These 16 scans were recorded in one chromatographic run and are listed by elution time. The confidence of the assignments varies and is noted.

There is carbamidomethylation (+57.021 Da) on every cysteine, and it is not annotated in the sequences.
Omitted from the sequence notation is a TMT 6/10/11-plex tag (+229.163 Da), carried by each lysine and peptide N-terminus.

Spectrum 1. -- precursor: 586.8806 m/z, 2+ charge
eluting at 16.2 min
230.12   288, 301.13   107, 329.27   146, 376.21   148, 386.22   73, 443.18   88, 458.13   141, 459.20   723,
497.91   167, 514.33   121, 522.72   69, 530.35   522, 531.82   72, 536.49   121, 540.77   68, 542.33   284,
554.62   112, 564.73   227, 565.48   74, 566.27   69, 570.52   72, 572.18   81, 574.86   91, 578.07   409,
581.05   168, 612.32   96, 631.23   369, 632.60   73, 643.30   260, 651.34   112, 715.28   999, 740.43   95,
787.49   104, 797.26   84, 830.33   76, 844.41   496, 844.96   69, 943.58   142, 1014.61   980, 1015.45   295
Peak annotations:
a1 301.13
b1 329.27
y1 376.21
b2 386.22
b3 443.18
a4 514.33
y3 530.35
b4 542.33
p-H2O 2+ 578.07
y4 631.23
b5 643.30
b6 740.43
y6 787.49
y7 844.41
Top hit: VGGVTPGK (very strong)
Modifications: only the fixed ones
Calculated mass: 1171.7331 Da
Precursor error: +11.6 ppm
Intensity explained: 37%
Cleavages seen: 7 of 7
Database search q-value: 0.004
Order not shown by the fragments: none

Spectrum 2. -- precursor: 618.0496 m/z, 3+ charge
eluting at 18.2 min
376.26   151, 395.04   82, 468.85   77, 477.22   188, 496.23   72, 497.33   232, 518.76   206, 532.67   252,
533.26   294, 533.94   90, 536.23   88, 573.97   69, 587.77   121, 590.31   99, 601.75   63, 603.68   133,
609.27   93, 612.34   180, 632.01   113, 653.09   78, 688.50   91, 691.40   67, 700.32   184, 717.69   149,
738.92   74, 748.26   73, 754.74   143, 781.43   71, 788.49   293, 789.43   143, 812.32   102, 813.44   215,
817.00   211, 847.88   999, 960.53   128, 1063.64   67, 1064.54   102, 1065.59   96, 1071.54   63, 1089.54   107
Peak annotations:
y1 376.26
y5 2+ or b3 2+ 395.04
b4 2+ 468.85
y2 477.22
b5 2+ 497.33
b6 2+ 533.26
y3 590.31
p-H2O 3+ 612.34
b8 2+ 632.01
b9 2+ 688.50
y4 691.40
b10 2+ 738.92
y10 2+ 754.74
y5 788.49
y8 1063.64
b6 1064.54
Top hit: DKSFGAPTITK (very strong)
Modifications: only the fixed ones
Calculated mass: 1851.1074 Da
Precursor error: +10.5 ppm
Intensity explained: 37%
Cleavages seen: 9 of 10
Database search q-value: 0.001
Order not shown by the fragments: K2-S3

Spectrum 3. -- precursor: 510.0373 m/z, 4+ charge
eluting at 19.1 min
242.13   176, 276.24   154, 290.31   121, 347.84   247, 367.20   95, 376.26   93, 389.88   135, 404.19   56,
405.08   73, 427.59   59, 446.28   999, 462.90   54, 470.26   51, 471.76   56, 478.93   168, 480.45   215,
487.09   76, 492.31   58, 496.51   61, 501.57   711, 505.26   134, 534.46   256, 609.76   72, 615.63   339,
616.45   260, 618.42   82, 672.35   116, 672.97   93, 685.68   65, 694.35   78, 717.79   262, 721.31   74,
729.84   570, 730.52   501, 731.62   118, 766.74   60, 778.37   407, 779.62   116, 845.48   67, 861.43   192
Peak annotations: no assignments
Top hit: not identified

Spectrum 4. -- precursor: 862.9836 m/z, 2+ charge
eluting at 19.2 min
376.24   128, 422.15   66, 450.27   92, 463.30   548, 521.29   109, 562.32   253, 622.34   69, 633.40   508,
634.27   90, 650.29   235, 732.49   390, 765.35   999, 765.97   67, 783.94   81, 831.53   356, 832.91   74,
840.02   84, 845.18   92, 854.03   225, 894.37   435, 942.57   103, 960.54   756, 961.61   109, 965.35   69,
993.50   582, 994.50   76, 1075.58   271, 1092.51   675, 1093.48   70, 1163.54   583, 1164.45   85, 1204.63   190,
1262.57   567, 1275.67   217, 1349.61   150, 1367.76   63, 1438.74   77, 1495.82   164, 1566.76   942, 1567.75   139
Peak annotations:
y1 376.24
a2 422.15
b2 450.27
y2 463.30
b3 521.29
y3 562.32
a4 622.34
y4 633.40
y4 isotope 634.27
b4 650.29
y5 732.49
b5 765.35
y6 831.53
p-H2O 2+ 854.03
b6 894.37
y7-H2O 942.57
y7 960.54
y7 isotope 961.61
a7 965.35
b7 993.50
b7 isotope 994.50
y8 1075.58
b8 1092.51
b8 isotope 1093.48
b9 1163.54
b9 isotope 1164.45
y9 1204.63
b10 1262.57
y10 1275.67
b11 1349.61
y11 1438.74
Top hit: GYAEDEVVAVSK (very strong)
Modifications: only the fixed ones
Calculated mass: 1723.9398 Da
Precursor error: +7.4 ppm
Intensity explained: 84%
Cleavages seen: 11 of 11
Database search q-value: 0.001
Order not shown by the fragments: none

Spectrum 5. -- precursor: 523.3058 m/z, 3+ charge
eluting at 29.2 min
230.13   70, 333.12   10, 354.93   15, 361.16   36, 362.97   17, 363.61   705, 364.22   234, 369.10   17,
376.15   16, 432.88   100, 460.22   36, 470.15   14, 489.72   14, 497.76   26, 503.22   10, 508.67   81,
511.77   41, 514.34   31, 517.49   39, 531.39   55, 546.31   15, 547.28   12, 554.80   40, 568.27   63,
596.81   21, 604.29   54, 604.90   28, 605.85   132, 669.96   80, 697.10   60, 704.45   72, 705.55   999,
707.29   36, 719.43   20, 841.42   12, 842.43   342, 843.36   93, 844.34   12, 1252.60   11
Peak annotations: no assignments
Top hit: unassigned

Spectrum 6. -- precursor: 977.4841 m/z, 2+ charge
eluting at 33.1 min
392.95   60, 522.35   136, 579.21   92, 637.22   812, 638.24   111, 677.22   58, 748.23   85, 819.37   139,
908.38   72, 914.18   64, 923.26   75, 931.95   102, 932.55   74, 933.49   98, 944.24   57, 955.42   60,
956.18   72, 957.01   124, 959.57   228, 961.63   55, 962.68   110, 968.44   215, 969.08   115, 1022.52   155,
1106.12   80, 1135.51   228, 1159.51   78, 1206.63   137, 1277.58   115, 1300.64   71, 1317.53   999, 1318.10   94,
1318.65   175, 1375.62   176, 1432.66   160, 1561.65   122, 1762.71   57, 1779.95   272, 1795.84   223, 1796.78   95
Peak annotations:
b2 522.35
b3 637.22
b3 isotope 638.24
y5 677.22
y6 748.23
y7 819.37
b6 908.38
y8-H2O 914.18
y8 932.55
p-H2O 2+ 968.44
b7 1022.52
b8 1135.51
y10 1159.51
b9 1206.63
b10 1277.58
y12-NH3 1300.64
y12 1317.53
y13 1432.66
y14 1561.65
b14-NH3 1762.71
b14 1779.95
Top hit: YEDGTLNLAANCLDR (very strong)
Modifications: only the fixed ones
Calculated mass: 1952.9465 Da
Precursor error: +3.7 ppm
Intensity explained: 67%
Cleavages seen: 10 of 14
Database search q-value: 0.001
Order not shown by the fragments: G4-T5, N11-D14

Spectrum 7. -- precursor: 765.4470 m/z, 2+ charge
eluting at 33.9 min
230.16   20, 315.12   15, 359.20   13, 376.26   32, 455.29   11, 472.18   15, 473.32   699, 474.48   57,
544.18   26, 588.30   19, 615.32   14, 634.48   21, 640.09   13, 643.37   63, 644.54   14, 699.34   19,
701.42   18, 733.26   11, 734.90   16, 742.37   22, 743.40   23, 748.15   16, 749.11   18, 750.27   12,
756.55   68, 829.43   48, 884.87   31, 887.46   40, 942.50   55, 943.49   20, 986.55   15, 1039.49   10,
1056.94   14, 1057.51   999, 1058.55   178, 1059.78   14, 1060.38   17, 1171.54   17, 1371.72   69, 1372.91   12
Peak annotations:
y1 376.26
y2 473.32
y2 isotope 474.48
b4 544.18
y3 588.30
b5 643.37
b5 isotope 644.54
y4 701.42
p-H2O 2+ 756.55
b6 829.43
y5 887.46
b7 942.50
b7 isotope 943.49
y7 or b8 1057.51
Top hit: EGGAVWLDPK (very strong)
Modifications: only the fixed ones
Calculated mass: 1528.8655 Da
Precursor error: +9.1 ppm
Intensity explained: 77%
Cleavages seen: 6 of 9
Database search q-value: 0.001
Order not shown by the fragments: E1-A4

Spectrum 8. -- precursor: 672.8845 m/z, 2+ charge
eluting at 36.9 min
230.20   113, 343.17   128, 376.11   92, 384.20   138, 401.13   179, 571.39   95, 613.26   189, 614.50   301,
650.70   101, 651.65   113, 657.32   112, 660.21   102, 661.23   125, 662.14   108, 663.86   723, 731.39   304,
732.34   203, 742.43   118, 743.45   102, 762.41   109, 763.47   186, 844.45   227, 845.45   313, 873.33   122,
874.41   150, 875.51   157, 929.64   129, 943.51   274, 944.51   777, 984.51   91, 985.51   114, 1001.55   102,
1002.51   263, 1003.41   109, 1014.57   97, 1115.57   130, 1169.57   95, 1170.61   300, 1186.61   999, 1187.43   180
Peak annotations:
b1 343.17
y3-NH3 384.20
y3 401.13
y5 613.26
p-H2O 2+ 663.86
b4 731.39
y6 742.43
b5 844.45
y7 873.33
b6 943.51
y8-NH3 984.51
y8 1001.55
b8 1169.57
Top hit: LQMELVPER picked at isotope +1 (strong)
Modifications: only the fixed ones
Calculated mass: 1342.7482 Da
Intensity explained: 33%
Cleavages seen: 7 of 8
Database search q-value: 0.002
Order not shown by the fragments: P7-E8

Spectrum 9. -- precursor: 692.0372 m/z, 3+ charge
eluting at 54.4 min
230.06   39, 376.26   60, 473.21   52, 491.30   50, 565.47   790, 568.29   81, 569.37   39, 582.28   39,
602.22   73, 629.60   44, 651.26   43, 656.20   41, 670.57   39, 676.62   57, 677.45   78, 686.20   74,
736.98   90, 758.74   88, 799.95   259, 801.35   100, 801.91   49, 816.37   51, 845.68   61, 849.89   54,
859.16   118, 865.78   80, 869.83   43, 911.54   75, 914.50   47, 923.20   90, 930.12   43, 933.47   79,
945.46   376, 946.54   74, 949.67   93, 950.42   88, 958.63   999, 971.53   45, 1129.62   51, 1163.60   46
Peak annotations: no assignments
Top hit: unassigned

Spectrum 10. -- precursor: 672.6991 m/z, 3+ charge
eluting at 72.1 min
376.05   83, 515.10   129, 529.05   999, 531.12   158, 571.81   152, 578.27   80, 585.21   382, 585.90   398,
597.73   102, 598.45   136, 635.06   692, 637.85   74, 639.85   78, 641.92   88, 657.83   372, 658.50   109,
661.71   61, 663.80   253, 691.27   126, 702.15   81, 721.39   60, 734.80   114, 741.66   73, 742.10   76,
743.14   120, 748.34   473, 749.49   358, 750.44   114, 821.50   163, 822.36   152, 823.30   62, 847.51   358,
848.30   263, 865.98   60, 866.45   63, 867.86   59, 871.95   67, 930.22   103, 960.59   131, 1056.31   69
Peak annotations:
y1 376.05
b6 2+ 529.05
b2 531.12
b7 2+ 585.21
y8 2+ 597.73
b8 2+ 635.06
b9 2+ 663.80
y3 691.27
y4 748.34
y5 847.51
y6 960.59
b6 1056.31
Top hit: WDQYPHIVGWEK (very strong)
Modifications: only the fixed ones
Calculated mass: 2015.0671 Da
Precursor error: +4.2 ppm
Intensity explained: 51%
Cleavages seen: 7 of 11
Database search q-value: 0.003
Order not shown by the fragments: W1-D2, Q3-Y4, P5-H6, W10-E11

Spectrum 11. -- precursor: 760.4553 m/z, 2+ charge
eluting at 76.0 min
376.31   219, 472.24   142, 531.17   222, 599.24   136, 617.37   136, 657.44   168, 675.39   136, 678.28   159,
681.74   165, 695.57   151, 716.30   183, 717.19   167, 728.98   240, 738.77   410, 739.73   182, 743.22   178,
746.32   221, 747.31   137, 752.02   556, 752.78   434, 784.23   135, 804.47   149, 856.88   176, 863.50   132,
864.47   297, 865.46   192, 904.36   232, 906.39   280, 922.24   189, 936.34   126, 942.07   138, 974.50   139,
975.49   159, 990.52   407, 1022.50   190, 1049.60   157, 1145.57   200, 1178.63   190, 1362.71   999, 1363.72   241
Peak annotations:
y1 376.31
b2 472.24
y4-H2O 657.44
y4 675.39
b4 716.30
y5 804.47
b6 974.50
Top hit: LELMEEVAK (weak)

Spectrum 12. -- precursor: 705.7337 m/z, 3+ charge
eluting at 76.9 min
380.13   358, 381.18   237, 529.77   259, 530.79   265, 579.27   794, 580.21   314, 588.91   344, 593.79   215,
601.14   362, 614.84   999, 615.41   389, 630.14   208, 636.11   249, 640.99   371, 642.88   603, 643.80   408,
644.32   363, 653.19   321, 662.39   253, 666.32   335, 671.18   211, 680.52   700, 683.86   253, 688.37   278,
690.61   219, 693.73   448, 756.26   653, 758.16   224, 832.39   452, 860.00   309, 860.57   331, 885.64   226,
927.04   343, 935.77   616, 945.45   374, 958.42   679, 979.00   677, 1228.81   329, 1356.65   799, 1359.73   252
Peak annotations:
b3 2+ 380.13
b5 2+ or y10 2+ 529.77
b6 2+ 579.27
b7 2+ 614.84
b2 644.32
b8-H2O 2+ 671.18
b8 2+ 680.52
y7 756.26
b13 2+ 935.77
b4 945.45
y9 958.42
b7 1228.81
y12 1356.65
b8 1359.73
Top hit: KGDWLVAMPQGLDAR (very strong)
Modifications: only the fixed ones
Calculated mass: 2114.1712 Da
Precursor error: +3.8 ppm
Intensity explained: 46%
Cleavages seen: 7 of 14
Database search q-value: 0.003
Order not shown by the fragments: K1-G2, L5-V6, P9-D13, A14-R15

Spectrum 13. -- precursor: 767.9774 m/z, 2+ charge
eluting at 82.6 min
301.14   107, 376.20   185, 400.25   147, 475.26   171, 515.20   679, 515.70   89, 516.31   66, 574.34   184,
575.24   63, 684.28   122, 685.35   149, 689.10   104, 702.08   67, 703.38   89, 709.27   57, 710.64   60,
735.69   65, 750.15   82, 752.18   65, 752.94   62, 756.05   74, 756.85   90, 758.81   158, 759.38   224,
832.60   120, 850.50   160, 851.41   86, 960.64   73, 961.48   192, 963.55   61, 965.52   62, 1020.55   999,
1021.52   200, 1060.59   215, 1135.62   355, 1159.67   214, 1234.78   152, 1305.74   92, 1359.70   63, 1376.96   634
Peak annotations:
b1 301.14
y1 376.20
b2 400.25
y2 475.26
b3 515.20
y3 574.34
y3 isotope 575.24
b5 685.35
y4 703.38
p-H2O 2+ 758.81
y5 850.50
y5 isotope 851.41
b7 961.48
y6 963.55
y7 1020.55
y7 isotope 1021.52
b8 1060.59
y8 1135.62
b9 1159.67
y9 1234.78
Top hit: AVN[Deamidated]GLFEVVK (strong)
Modifications: deamidation on N3
Calculated mass: 1533.9172 Da
Precursor error: +15.0 ppm
Intensity explained: 67%
Cleavages seen: 9 of 9
Order not shown by the fragments: none

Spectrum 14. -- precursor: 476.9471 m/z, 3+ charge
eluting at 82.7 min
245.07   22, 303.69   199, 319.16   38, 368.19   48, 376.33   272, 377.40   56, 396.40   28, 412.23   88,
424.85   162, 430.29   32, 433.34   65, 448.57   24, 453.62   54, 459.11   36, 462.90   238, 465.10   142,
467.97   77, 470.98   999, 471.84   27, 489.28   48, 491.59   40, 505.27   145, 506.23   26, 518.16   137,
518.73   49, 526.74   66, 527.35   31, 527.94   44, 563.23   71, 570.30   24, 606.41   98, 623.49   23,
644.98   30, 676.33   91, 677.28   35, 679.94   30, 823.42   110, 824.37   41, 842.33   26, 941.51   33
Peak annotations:
y3 2+ 303.69
y4-H2O 2+ 368.19
y1 376.33
b5 2+ 412.23
y5-H2O 2+ 424.85
b2-H2O 430.29
b6 2+ 462.90
p-H2O 3+ 470.98
y2 505.27
y2 isotope 506.23
y7 2+ 526.74
b3 563.23
y3 606.41
b4 676.33
b4 isotope 677.28
b5 823.42
b5 isotope 824.37
Top hit: FADLFTEK (very strong)
Modifications: only the fixed ones
Calculated mass: 1427.8066 Da
Precursor error: +9.0 ppm
Intensity explained: 71%
Cleavages seen: 6 of 7
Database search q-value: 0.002
Order not shown by the fragments: A2-D3

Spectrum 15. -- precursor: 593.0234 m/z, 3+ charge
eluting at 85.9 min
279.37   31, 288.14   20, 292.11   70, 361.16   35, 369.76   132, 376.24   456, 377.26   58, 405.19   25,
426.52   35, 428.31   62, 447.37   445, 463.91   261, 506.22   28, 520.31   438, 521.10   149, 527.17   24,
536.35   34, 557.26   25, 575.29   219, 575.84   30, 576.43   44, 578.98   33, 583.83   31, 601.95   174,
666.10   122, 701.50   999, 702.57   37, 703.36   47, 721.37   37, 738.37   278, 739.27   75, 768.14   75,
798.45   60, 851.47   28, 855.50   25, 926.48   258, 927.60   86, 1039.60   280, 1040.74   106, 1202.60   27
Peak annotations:
y3 2+ 288.14
b1 361.16
y4 2+ 369.76
y1 376.24
y1 isotope 377.26
b7 2+ 428.31
y2 447.37
b8 2+ 463.91
b9 2+ 520.31
y3-H2O 557.26
y3 575.29
b10 2+ 601.95
b11 2+ 666.10
b12 2+ 701.50
y4-NH3 721.37
y4 738.37
y4 isotope 739.27
b6 798.45
y5 851.47
b7 855.50
b8 926.48
b8 isotope 927.60
b9 1039.60
b9 isotope 1040.74
b10 1202.60
Top hit: MGLGPIGAIYQAK (very strong)
Modifications: only the fixed ones
Calculated mass: 1776.0374 Da
Precursor error: +6.2 ppm
Intensity explained: 87%
Cleavages seen: 8 of 12
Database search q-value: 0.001
Order not shown by the fragments: G2-I6

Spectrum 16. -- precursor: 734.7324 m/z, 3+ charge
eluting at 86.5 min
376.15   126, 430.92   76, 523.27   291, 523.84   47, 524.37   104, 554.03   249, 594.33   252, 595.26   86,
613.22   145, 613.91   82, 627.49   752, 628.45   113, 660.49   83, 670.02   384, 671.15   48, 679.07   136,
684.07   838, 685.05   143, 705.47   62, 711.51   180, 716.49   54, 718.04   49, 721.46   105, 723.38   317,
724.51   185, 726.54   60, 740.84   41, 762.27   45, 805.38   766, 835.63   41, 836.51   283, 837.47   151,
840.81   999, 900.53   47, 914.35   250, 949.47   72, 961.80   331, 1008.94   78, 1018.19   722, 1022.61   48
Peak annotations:
y1 376.15
b5 2+ 430.92
y2 523.27
b7 2+ 554.03
y3 594.33
y3 isotope 595.26
b8 2+ 627.49
b9 2+ 684.07
y4 or b4 723.38
b11 2+ 805.38
y5 836.51
y5 isotope 837.47
b12 2+ 840.81
b13 2+ 914.35
y6 949.47
Top hit: YTQTHMDFIIEAFK (very strong)
Modifications: only the fixed ones
Calculated mass: 2201.1597 Da
Precursor error: +7.1 ppm
Intensity explained: 62%
Cleavages seen: 7 of 13
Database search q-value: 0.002
Order not shown by the fragments: Y1-H5, M6-D7, I10-E11

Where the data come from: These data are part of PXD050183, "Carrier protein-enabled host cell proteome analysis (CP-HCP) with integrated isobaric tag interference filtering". Source species: Escherichia coli. Sample details: strain: DH5-alpha; material: cell lysate digest; medium: LB broth. Protein digestion was performed with trypsin. Data were collected with CID fragmentation on Orbitrap Fusion. Fragments were measured at unit resolution, so match them within 0.5 m/z.